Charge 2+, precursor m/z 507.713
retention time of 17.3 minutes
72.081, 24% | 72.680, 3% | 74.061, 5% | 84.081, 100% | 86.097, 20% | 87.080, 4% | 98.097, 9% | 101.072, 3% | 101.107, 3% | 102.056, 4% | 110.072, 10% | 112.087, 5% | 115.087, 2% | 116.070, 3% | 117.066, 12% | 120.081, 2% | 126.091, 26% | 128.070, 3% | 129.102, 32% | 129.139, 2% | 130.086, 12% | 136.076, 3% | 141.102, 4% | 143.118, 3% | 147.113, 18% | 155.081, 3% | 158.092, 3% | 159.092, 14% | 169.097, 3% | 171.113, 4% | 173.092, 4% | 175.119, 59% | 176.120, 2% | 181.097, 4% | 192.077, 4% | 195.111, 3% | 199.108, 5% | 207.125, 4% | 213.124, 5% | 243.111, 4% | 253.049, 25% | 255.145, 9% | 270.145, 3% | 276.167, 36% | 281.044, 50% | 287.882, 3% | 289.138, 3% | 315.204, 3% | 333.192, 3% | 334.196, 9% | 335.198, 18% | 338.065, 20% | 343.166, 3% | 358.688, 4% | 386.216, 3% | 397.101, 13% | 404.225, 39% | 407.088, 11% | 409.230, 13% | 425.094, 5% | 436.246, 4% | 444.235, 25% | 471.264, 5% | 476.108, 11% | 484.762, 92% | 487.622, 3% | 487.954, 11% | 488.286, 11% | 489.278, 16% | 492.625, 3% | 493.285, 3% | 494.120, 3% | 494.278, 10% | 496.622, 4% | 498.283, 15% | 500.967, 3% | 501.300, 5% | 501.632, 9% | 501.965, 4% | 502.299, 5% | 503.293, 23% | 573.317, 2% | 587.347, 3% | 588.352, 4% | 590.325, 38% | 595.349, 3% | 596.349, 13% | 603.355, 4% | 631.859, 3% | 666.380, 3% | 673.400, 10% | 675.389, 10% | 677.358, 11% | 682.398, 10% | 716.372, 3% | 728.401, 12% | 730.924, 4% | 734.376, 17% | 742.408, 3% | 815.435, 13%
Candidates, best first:
1. C(+47.98)EGSSVQTR, fairly confident, 85%
2. other, doubtful, 15%
Chemical formula: C36H63N13O19S
Cleavages seen: 7 of 8
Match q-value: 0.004
Species: Homo sapiens
Residues whose order the peaks leave open: C1-E2
Labelled peaks: 72.081 = imm V | 74.061 = imm T | 101.072 = imm Q | 102.056 = imm E | 112.087 = imm R-NH3 | 158.092 = y1-NH3 | 175.119 = y1 | 176.120 = y1 M+1 | 253.049 = a2 | 276.167 = y2 | 281.044 = b2 | 338.065 = b3 | 358.688 = y7-H2O 2+ | 386.216 = y3-H2O | 397.101 = a4 | 404.225 = y3 | 407.088 = b4-H2O | 425.094 = b4 | 494.120 = b5-H2O | 503.293 = y4 | 590.325 = y5 | 677.358 = y6 | 716.372 = y7-H2O | 734.376 = y7

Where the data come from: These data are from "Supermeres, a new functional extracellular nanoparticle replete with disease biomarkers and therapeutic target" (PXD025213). Organism(s): Homo sapiens. Protein cleavage by trypsin. Tandem mass spectra were obtained on Q Exactive Plus by means of HCD fragmentation.